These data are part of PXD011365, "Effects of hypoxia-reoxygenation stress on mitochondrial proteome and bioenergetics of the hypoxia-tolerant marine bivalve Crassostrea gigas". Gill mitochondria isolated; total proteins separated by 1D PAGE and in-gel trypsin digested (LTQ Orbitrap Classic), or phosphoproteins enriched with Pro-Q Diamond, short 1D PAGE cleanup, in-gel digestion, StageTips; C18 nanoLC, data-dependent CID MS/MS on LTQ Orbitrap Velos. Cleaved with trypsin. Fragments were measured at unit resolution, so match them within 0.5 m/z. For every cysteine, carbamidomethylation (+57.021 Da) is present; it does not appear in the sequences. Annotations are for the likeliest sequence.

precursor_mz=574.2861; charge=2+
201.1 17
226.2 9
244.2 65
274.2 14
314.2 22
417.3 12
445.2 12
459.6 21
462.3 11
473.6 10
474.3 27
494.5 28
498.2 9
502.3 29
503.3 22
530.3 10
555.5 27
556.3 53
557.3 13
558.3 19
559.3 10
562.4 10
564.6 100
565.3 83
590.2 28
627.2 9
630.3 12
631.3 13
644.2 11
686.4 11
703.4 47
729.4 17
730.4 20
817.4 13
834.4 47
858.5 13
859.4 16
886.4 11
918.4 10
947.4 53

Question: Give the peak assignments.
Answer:
201.1 → b2
314.2 → b3
445.2 → b4
462.3 → y4
474.3 → y8^2
558.3 → b5
565.3 → prec-18^2
590.2 → y5
686.4 → b6
703.4 → y6
834.4 → y7
858.5 → a8
886.4 → b8
947.4 → y8

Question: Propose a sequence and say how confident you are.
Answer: AELMLQEADK, very strong, 99%

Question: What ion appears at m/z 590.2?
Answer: You are looking at y5 at m/z 590.2, which corresponds to the last 5 residues (QEADK), charge 1+.

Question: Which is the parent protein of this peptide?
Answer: Plastin-3 (CGI_10020447, K1R2D6), residues 227 to 236; it is shared, with other genes numbering 4.

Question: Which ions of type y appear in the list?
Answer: y4, y5, y6, y7 and y8.

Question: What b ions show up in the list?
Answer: b2, b3, b4, b5, b6 and b8.